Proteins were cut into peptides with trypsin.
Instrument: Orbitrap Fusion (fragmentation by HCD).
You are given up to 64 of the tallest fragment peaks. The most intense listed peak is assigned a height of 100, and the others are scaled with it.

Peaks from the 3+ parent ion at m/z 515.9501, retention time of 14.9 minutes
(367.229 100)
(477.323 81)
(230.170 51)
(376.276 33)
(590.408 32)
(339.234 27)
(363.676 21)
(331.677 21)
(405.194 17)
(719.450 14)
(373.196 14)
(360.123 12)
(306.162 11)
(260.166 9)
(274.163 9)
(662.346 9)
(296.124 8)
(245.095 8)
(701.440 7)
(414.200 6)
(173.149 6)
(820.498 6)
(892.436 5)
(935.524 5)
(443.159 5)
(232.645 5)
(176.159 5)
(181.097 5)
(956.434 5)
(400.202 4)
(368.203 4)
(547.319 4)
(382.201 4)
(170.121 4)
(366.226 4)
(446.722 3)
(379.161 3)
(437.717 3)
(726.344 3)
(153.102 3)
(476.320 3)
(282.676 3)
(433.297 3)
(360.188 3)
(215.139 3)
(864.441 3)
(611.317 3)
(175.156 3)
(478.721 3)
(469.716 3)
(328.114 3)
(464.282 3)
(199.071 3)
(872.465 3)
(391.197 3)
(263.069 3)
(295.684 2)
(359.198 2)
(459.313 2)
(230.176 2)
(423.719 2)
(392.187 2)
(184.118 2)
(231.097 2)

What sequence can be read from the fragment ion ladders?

The 3+ precursor ion, m/z 515.9501, has neutral mass 1544.828 Da.

y ladder as read from the C-terminus, with water plus a proton (19.018) as the base:
y1 376.276: +357.258 = K(+229.16)
y2 477.323: +101.047 = T
y3 590.408: +113.085 = L/I
y4 719.450: +129.042 = E
y5 820.498: +101.048 = T
y6 935.524: +115.026 = D
Intact peptide (MH+) less the final y ion: 610.31 = an open gap

The b ladder begins at 1.007 (a proton) and is read from the N-terminus:
b1 367.229: +366.222 = H with the terminal +229.16
b2 464.282: +97.053 = P
b3 611.317: +147.035 = M(+15.99)
b4 726.344: +115.027 = D
b6 956.434: +230.090 = a mass that would fit E + T, or M + V
MH+ - H2O - last b ion: 571.39 = an open gap

The matched peptide reads (tmt)-HPM(ox)DTEITK(tmt) and has a calculated mass of 1544.827 Da. The ladders do not distinguish L from I.

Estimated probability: 0.99
Fragment annotation: 184.118: b1 2+ | 215.139: internal-IT | 230.170: cleaved tag | 231.097: internal-TE | 232.645: b2 2+ | 245.095: internal-PM(ox) | 263.069: internal-M(ox)D | 306.162: b3 2+ | 339.234: a1 | 360.123: internal-PM(ox)D | 363.676: b4 2+ | 367.229: b1 | 376.276: y1 | 405.194: b5-H2O 2+ | 414.200: b5 2+ | 459.313: y2-H2O | 464.282: b2 | 469.716: b6-H2O 2+ | 477.323: y2 | 478.721: b6 2+ | 547.319: b3-CH4SO | 590.408: y3 | 611.317: b3 | 662.346: b4-CH4SO | 701.440: y4-H2O | 719.450: y4 | 726.344: b4 | 820.498: y5 | 892.436: b6-CH4SO | 935.524: y6 | 956.434: b6